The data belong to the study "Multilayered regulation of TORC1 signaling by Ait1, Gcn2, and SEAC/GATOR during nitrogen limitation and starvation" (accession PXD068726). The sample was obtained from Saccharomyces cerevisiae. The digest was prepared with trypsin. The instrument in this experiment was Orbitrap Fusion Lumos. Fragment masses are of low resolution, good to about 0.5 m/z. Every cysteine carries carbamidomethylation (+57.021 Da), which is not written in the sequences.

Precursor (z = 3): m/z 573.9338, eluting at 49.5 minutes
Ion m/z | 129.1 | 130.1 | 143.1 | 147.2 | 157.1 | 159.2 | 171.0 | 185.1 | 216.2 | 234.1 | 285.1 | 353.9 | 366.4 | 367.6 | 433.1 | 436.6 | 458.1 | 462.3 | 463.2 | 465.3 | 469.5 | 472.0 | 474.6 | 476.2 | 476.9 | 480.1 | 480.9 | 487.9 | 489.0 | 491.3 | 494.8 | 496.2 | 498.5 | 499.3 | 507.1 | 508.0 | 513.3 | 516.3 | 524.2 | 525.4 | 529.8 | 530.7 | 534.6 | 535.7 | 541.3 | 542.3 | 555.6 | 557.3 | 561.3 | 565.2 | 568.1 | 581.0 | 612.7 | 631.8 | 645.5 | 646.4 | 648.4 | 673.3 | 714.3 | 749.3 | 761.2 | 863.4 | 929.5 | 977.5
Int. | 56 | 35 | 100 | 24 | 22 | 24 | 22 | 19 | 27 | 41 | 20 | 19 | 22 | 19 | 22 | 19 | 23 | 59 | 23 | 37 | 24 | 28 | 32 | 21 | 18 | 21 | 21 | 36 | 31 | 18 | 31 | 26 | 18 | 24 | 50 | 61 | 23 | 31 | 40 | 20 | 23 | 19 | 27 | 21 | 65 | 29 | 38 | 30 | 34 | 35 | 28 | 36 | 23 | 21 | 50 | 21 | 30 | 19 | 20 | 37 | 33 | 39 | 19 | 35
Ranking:
  TGGHRPQIS[+79.9663]DEEVSK, very low
  TGGHRPQLS[+79.9663]DEEVSK, very low
  T[+79.9663]GGHRPQISDEEVSK, very low
Observed mass: 1718.780 Da
Annotated peaks for the leading candidate: y(1)-H2O 129.1, y(1) 147.2, b(2) 159.2, b(3) or y(2)-H2O 216.2, y(2) 234.1, y(6)(2+) 353.9, y(4) 462.3, y(4) isotope 463.2, b(5)-H2O 491.3, b(9)(2+) 508.0, b(10)-H3PO4(2+) 516.3, precursor-H3PO4(3+) 541.3, b(10)(2+) 565.2, precursor-H2O(3+) 568.1, b(11)-H3PO4(2+) 581.0, b(12)-H3PO4(2+) 645.5